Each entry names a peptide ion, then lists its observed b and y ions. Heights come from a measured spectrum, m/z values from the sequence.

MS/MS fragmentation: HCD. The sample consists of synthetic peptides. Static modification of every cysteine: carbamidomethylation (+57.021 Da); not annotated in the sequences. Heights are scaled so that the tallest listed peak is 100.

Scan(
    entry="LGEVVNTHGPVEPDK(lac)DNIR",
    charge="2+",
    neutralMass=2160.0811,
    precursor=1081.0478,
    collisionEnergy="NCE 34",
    x=[171.1128, 175.1190, 300.1554, 399.2238, 402.2459, 717.3890, 724.8600, 832.4053, 832.4159, 850.4418, 907.4632, 929.4687, 931.4738, 1058.5112, 1157.5797, 1232.6270, 1254.6324, 1311.6539, 1448.7129, 1549.7605, 1663.8035],
    intensity=[13, 28, 37, 21, 38, 39, 14, 11, 11, 9, 19, 66, 8, 11, 7, 15, 51, 100, 25, 16, 16],
    ann=["b2", "y1", "b3", "b4", "y3", "y5", "y12^2", "y14^2", "y6", "b8", "b9", "y7", "y16^2", "y8", "y9", "b12", "y10", "y11", "y12", "y13", "y14"]
)

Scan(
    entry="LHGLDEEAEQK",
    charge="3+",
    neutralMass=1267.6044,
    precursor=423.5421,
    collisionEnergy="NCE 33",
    x=[138.0893, 147.1128, 251.1503, 275.1714, 308.1717, 404.2140, 421.2558, 475.2511, 536.2827, 604.2937, 665.3253, 794.3679],
    intensity=[4, 91, 100, 35, 94, 27, 19, 88, 61, 17, 44, 9],
    ann=["y2^2", "y1", "b2", "y2", "b3", "y3", "b4", "y4", "b5", "y5", "b6", "b7"]
)

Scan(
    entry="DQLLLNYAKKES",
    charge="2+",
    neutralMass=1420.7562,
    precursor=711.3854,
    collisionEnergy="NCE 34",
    x=[244.0928, 357.1768, 363.1874, 470.2609, 476.7585, 491.2824, 533.3006, 562.3195, 583.3450, 589.8426, 658.8641, 725.3828, 839.4258, 952.5098, 1065.5939, 1178.6780],
    intensity=[100, 52, 11, 10, 2, 11, 2, 5, 2, 3, 2, 4, 7, 8, 6, 3],
    ann=["b2", "b3", "y3", "b4", "y8^2", "y4", "y9^2", "y5", "b5", "y10^2", "b11^2", "y6", "y7", "y8", "y9", "y10"]
)

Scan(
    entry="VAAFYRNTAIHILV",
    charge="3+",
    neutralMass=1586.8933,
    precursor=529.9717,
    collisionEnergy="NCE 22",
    x=[118.0863, 171.1128, 231.1703, 242.1499, 481.3133, 518.8167, 600.3484, 622.8304, 673.8826, 679.3724, 709.4012, 735.9144, 744.9197],
    intensity=[2, 31, 3, 6, 2, 1, 9, 6, 18, 6, 100, 4, 42],
    ann=["y1", "b2", "y2", "b3", "y4", "y9^2", "y10^2", "b11^2", "y11^2", "b12^2", "y12^2", "b13^2", "y13^2"]
)

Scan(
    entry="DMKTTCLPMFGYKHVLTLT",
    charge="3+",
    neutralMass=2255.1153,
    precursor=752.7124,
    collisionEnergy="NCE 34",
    x=[120.0655, 233.1496, 247.0747, 334.1973, 342.2080, 369.1515, 375.1697, 425.6935, 447.2813, 474.2199, 476.2173, 539.7401, 546.3497, 577.2650, 589.8320, 613.2744, 703.8787, 737.2957, 811.5036, 850.3798, 855.8937, 905.4279, 961.9699, 1012.4938, 1031.5884, 1078.4730, 1178.6569, 1225.5414],
    intensity=[73, 93, 19, 12, 61, 31, 47, 20, 4, 35, 81, 3, 7, 24, 4, 4, 11, 99, 7, 100, 19, 19, 7, 11, 17, 17, 9, 4],
    ann=["y1", "y2", "b2", "y3", "y6^2", "b6^2", "b3", "b7^2", "y4", "b8^2", "b4", "b9^2", "y5", "b5", "y10^2", "b10^2", "y12^2", "b6", "y7", "b7", "b14^2", "b15^2", "b16^2", "b17^2", "y9", "b9", "y10", "b10"]
)

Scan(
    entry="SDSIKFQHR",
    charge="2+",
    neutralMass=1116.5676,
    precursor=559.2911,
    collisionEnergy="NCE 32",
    x=[175.1190, 203.0663, 290.0983, 312.1779, 358.2036, 403.1823, 414.7456, 440.2365, 458.2616, 515.7751, 531.2773, 587.3049, 678.3457, 715.3998, 828.4839, 915.5159, 943.4632],
    intensity=[50, 25, 54, 16, 37, 6, 13, 26, 48, 16, 7, 95, 5, 100, 13, 13, 7],
    ann=["y1", "b2", "b3", "y2", "y5^2", "b4", "y6^2", "y3", "y7^2", "y8^2", "b5", "y4", "b6", "y5", "y6", "y7", "b8"]
)

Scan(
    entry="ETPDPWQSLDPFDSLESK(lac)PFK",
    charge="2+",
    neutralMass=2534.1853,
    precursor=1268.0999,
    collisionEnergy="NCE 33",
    x=[147.1128, 231.0975, 294.1812, 391.2340, 591.3501, 678.3821, 807.4247, 920.5088, 1007.5408, 1122.5677, 1366.6890, 1481.7158, 1594.7999, 1681.8319, 1809.8905],
    intensity=[17, 12, 11, 86, 23, 23, 18, 8, 20, 12, 100, 27, 12, 29, 9],
    ann=["y1", "b2", "y2", "y3", "y4", "y5", "y6", "y7", "y8", "y9", "y11", "y12", "y13", "y14", "y15"]
)